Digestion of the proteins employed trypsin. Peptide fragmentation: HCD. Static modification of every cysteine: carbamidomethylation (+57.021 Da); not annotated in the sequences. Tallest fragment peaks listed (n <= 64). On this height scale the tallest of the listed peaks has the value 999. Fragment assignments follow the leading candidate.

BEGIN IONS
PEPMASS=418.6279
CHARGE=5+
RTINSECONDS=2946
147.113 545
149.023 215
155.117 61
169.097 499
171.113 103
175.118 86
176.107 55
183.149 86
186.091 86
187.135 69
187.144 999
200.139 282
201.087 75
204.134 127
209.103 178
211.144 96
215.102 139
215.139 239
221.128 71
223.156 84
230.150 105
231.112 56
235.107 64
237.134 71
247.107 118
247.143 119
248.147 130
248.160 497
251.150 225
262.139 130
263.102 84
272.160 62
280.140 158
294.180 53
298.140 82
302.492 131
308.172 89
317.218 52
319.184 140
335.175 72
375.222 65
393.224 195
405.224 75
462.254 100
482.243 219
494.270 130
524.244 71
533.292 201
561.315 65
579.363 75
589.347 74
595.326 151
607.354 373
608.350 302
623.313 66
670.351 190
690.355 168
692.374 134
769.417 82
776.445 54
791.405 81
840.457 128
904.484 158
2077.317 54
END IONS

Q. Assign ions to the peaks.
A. 147.113 y1 +K | 262.139 y2 +D | 375.222 y3 +L | 462.254 y4 +S | 533.292 y5 +A | 670.351 y6 +H | 769.417 y7 +V | 840.457 y8 +A | 215.139 b2 +TL | 494.270 b5 +AAH | 607.354 b6 +L | 904.484 b9 +PAE | 589.347 b6-H2O | 187.144 a2 | 579.363 a6 | 272.160 ASL internal | 280.140 AAH internal | 298.140 PAE internal | 308.172 AVH internal | 393.224 LAAH internal | 405.224 PAVH internal

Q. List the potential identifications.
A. TLAAHLPAEFTPAVHASLDK [0.99]

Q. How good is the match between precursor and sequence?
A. Computed m/z 418.6274, giving +1.3 ppm error.